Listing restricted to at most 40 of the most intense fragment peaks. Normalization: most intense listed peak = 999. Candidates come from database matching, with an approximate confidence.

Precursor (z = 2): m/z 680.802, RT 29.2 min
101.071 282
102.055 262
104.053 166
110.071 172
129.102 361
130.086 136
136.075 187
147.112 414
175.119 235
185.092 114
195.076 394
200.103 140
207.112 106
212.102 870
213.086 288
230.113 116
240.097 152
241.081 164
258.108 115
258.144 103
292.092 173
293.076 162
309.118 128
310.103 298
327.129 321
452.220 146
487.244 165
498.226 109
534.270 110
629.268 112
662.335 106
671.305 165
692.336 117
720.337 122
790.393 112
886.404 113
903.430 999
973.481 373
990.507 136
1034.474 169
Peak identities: 147.112 -> y1, 534.270 -> y4, 692.336 -> y6, 903.430 -> y8, 452.220 -> y8^2, 1034.474 -> y9, 212.102 -> b2, 327.129 -> b3, 129.102 -> y1-18, 130.086 -> y1-17, 258.144 -> y2-17, 886.404 -> y8-17, 195.076 -> b2-17, 309.118 -> b3-18, 310.103 -> b3-17, 185.092 -> PD-28 internal, 200.103 -> AQ internal, 213.086 -> PD internal, 498.226 -> PNSAQ internal, 629.268 -> PNSAQM internal, 101.071 -> immonium Q, 104.053 -> immonium M
Hits:
1. NPDMPNSAQMQK | 99%
Modified residues: none; Molecular formula: C54H89N17O20S2; Calculated monoisotopic mass: 1359.5911 Da; Bonds covered: 6 of 11; Precursor neutral mass: 1359.589 Da; Residues the ladder does not order: N1-P2, P5-N6, S7-A8, Q9-Q11

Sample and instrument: The specimen is from Sparus aurata. Experimental condition: material: skin mucus; treatment: hypoxia. The proteins were cleaved with trypsin. Instrument for these spectra: Q Exactive.